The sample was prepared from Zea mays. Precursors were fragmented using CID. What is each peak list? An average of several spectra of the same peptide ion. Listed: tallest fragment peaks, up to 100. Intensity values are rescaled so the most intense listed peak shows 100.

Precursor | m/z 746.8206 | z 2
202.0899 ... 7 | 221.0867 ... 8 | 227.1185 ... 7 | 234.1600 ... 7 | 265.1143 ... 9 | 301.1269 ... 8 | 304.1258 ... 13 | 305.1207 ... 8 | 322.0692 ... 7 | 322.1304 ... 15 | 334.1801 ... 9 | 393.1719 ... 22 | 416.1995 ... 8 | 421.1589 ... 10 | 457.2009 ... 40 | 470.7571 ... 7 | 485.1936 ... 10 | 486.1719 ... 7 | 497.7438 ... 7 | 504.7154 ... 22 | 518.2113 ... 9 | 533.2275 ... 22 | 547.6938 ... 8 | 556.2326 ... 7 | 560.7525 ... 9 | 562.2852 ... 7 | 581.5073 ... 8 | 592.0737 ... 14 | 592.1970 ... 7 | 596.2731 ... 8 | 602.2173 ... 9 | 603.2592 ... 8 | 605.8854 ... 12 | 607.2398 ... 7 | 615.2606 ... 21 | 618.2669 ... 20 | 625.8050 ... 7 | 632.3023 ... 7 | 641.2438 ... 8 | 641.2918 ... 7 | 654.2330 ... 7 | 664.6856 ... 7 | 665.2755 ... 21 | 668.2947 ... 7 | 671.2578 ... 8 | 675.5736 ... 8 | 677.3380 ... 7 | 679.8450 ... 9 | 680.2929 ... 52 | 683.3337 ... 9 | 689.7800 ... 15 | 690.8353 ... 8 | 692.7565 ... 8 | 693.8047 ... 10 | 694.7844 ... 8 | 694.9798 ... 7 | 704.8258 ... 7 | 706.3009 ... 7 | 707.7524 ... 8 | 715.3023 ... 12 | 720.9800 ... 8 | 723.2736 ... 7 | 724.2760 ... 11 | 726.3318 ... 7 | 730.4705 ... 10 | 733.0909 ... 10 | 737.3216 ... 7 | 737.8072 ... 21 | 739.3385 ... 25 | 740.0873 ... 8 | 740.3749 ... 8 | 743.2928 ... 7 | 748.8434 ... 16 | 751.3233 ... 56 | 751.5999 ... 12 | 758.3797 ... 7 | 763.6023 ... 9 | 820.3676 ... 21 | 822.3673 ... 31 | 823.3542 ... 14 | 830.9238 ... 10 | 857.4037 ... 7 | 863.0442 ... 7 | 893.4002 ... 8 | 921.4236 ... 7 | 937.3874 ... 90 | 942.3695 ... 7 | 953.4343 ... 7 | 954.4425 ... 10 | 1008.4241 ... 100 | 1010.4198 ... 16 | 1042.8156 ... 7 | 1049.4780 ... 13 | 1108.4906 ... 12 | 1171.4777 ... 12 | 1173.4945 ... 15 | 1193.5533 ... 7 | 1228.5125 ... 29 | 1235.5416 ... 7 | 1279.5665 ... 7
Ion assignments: 533.23 y4, 680.29 y5 +F, 751.32 y6 +A, 822.37 y7 +A, 937.39 y8 +N[Deamidated], 1008.42 y9 +A, 504.72 y9^2, 1171.48 y10 +Y, 1228.51 y11 +G, 665.28 y12^2 +T, 265.11 b2 +YT, 322.13 b3 +G, 485.19 b4 +Y, 556.23 b5 +A, 671.26 b6 +N[Deamidated], 304.13 b3-H2O, 654.23 b6-NH3, 724.28 b7-H2O, 942.37 b9-H2O, 457.20 a4, 737.81 parent-H2O^2, 221.09 internal GY, 393.17 internal TGYA, 421.16 internal YAN[Deamidated]A
Interpretation: YTGYAN[Deamidated]AAFDQDR
Estimated probability: 0.99
Alternative assignments: -
Modified residues: deamidation on N6
Theoretical neutral mass: 1491.6266 Da